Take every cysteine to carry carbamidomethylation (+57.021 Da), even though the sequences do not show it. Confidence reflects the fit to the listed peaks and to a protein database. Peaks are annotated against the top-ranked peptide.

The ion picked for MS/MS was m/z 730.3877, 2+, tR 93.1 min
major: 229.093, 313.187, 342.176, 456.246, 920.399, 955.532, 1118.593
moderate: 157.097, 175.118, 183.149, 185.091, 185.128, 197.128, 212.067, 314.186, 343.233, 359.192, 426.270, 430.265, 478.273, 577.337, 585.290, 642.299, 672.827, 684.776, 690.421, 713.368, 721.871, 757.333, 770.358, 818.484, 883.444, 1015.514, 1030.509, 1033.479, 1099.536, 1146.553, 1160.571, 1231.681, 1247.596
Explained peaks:
| m/z | ion |
|---|---|
| 229.093 | b2 |
| 955.532 | y8 |
| 1118.593 | y9 |
| 342.176 | b3 |
| 343.233 | y3 |
| 721.871 | prec-17^2 |
| 818.484 | y7 |
| 430.265 | y4 |
| 770.358 | b6 |
| 690.421 | y6 |
| 883.444 | b7 |
| 1099.536 | b9-18 |
| 185.091 | internal SP |
| 212.067 | b2-17 |
| 1231.681 | y10 |
| 577.337 | y5 |
| 314.186 | a3 |
| 157.097 | internal SP-28 |
| 478.273 | y8^2 |
| 1030.509 | b8 |
| 642.299 | b5 |
| 197.128 | internal PV |
Peptide call: NNLYHQIFSPVK, 99%
Modified residues: none
Formula: C68H102N18O18
Calculated monoisotopic mass: 1458.7619 Da
Mass error: -0.8 ppm
Protein's organism: Aquifex aeolicus
Measured neutral mass: 1458.761 Da
Order not fixed by the main ion series: P10-K12

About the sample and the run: Organism: Aquifex aeolicus. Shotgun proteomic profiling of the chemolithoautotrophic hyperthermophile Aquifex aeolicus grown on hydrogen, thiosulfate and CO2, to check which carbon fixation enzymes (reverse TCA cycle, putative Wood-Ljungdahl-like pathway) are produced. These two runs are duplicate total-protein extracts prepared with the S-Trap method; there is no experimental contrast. Sample conditions: strain: VF5; material: cells; medium: SME mineral medium with thiosulfate under H2/CO2; time: late exponential phase; extract: total protein extract (5% SDS), S-Trap digestion. Cleavage enzyme: trypsin. Acquisition details: instrument Q Exactive, fragmentation HCD.